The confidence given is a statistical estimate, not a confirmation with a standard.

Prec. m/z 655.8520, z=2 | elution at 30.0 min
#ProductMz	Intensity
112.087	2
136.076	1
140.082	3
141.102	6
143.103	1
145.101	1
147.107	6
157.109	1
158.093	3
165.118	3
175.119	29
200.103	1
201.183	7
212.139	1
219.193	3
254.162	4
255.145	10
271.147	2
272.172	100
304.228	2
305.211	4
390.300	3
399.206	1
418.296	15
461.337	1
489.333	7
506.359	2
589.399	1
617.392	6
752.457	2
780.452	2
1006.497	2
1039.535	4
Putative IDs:
1) [iTRAQ8plex]-LAQYSGDPR, 0.99
Modifications: an iTRAQ 8-plex tag on the N-terminus
Formula: C50[13C]7H91N16[15N]O18
Theoretical neutral mass: 1309.6933 Da
Matched intensity: 83%
Bond coverage: 6 of 8
Cleavage: one end was not made by the enzyme
Assigned peaks:
112.087: Imm-R-NH3
136.076: Imm-Y
157.109: y1-H2O
158.093: y1-NH3
175.119: y1
200.103: internal-AQ
254.162: y2-H2O
255.145: y2-NH3
272.172: y2
305.211: tag ion
390.300: a1
418.296: b1
461.337: a2
489.333: b2
589.399: a3
617.392: b3
752.457: a4
780.452: b4
1039.535: b7

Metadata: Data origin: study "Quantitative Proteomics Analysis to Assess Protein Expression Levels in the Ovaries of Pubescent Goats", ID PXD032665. Material from Capra hircus was analysed. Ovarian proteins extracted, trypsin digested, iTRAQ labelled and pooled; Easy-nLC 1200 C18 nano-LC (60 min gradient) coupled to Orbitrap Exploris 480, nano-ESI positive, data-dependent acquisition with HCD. The sample: strain: Anhui white goat; material: ovary; itraq mix: prepubertal and pubertal ovaries. Proteins were proteolysed with trypsin.